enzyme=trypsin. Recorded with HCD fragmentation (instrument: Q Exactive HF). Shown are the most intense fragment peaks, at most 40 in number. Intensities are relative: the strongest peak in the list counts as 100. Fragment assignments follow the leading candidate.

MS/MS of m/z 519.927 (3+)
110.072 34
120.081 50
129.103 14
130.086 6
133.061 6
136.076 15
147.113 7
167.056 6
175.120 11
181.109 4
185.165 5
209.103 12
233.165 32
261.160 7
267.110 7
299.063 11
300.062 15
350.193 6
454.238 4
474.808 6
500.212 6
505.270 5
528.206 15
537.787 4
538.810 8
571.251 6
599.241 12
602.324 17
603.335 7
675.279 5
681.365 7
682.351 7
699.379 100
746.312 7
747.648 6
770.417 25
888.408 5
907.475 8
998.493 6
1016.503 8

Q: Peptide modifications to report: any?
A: No, there is none to report.

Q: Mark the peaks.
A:
175.120 → y1 +R
505.270 → y5
602.324 → y6 +P
699.379 → y7 +P
350.193 → y7++
770.417 → y8 +A
907.475 → y9 +H
454.238 → y9++
261.160 → b2 +IF
681.365 → y7-H2O
682.351 → y7-NH3
233.165 → a2
181.109 → internal-HA-CO
209.103 → internal-HA
267.110 → internal-EH
110.072 → imm(H)
120.081 → imm(F)

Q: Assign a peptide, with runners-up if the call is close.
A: IFSSSEHAPPAATSR
Est. probability: 0.99

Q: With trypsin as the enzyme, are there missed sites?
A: There are none.

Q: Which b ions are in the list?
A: b2.